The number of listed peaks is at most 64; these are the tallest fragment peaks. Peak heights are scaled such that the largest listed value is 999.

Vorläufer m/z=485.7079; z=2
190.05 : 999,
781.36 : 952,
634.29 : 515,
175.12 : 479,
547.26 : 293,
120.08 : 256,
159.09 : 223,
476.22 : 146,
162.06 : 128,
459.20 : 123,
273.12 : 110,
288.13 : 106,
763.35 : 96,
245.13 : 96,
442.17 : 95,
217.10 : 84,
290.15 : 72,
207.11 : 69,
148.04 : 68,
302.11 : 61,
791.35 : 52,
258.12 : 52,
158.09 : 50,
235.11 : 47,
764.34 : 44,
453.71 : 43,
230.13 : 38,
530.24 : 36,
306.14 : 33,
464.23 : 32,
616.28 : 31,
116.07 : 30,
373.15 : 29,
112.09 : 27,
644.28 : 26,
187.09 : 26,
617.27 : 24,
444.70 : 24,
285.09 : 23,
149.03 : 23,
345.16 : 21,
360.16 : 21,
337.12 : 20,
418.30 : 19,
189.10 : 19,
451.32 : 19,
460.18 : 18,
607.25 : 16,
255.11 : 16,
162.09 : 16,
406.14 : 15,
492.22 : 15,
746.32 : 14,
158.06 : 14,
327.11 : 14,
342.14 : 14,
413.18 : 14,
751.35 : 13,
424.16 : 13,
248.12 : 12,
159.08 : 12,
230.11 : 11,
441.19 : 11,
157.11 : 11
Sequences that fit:
* [+42.0106]-M[+15.9949]FSAWDR (confidence 0.99)
PTMs: acetylation on the N-terminus and oxidation on M1 | Matched intensity: 88% | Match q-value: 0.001 | From protein: CKLF-like MARVEL transmembrane domain-containing protein 5 (Cmtm5, Q9D6G9) | Position in protein: 1-7 | Species: Mus musculus | Measured neutral mass: 969.401 Da
Ions assigned: 175.12 = y1 +R, 290.15 = y2 +D, 476.22 = y3 +W, 547.26 = y4 +A, 634.29 = y5 +S, 781.36 = y6 +F, 190.05 = b1 +[+42.0106]-M[+15.9949], 337.12 = b2 +F, 157.11 = y1-18, 158.09 = y1-17, 273.12 = y2-17, 459.20 = y3-17, 530.24 = y4-17, 616.28 = y5-18, 617.27 = y5-17, 763.35 = y6-18, 764.34 = y6-17, 360.16 = b3-64, 406.14 = b3-18, 162.06 = a1, 453.71 = precursor-64^2, 159.08 = int. SA, 207.11 = int. FS-28, 217.10 = int. FS-18, 230.13 = int. AW-28, 235.11 = int. FS, 258.12 = int. AW, 288.13 = int. FSA-18, 302.11 = int. WD, 306.14 = int. FSA, 345.16 = int. SAW, 373.15 = int. AWD, 460.18 = int. SAWD, 492.22 = int. FSAW, 112.09 = imm. R-17, 120.08 = imm. F, 159.09 = imm. W

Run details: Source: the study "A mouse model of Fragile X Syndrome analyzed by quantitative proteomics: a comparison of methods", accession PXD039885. The sample comes from Mus musculus. Sample details: material: cerebellum; tmt mix: wild type and Fmr1 knockout. Proteins were digested with trypsin. Instrument: Orbitrap Eclipse, HCD.